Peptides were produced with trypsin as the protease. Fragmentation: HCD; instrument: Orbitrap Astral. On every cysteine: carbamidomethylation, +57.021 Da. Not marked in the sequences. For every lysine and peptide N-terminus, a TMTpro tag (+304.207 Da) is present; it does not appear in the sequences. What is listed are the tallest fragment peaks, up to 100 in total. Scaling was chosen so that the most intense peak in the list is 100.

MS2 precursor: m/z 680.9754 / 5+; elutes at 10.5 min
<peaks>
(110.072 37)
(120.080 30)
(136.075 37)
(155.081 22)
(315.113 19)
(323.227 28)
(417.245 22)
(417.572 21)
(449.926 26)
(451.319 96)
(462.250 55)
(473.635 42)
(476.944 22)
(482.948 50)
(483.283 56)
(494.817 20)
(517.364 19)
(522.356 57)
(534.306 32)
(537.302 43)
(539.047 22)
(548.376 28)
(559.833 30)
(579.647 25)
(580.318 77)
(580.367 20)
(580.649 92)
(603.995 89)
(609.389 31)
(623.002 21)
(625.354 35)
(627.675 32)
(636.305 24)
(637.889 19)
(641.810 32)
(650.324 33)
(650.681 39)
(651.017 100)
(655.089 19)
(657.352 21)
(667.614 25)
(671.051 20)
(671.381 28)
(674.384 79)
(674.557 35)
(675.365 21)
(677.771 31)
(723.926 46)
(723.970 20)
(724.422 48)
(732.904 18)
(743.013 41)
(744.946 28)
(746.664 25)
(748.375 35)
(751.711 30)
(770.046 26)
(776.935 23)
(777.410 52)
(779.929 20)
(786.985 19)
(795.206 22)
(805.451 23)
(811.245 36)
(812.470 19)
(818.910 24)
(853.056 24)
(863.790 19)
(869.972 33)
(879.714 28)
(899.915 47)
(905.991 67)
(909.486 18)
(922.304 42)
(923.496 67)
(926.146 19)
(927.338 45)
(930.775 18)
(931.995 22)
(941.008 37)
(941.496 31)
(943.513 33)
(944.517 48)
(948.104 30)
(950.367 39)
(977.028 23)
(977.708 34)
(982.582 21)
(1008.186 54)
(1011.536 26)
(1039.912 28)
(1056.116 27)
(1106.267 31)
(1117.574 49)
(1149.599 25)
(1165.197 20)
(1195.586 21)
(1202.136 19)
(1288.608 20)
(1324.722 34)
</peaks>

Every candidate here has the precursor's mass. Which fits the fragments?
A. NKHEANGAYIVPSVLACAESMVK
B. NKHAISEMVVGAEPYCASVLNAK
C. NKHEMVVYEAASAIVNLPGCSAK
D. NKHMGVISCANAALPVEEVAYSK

C, peptide NKHEMVVYEAASAIVNLPGCSAK. b and y ions matched: 2 for A, 4 for B, 18 for C and 2 for D.

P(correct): 99%
Ions assigned: 110.072: H immonium, 136.075: Y immonium, 315.113: internal-PGC, 449.926: b6+++, 451.319: y1, 462.250: y6++, 482.948: b7+++, 483.283: b7+++ isotope, 494.817: b3++, 522.356: y2, 537.302: b8+++, 580.318: b9+++, 580.649: b9+++ isotope, 603.995: b10+++, 609.389: y3, 625.354: y9++, 627.675: b11+++, 674.384: b6++, 723.926: b7++, 724.422: b7++ isotope, 805.451: b8++, 869.972: b9++, 923.496: y6, 931.995: b11-H2O++, 941.008: b11++, 1011.536: b13-NH3++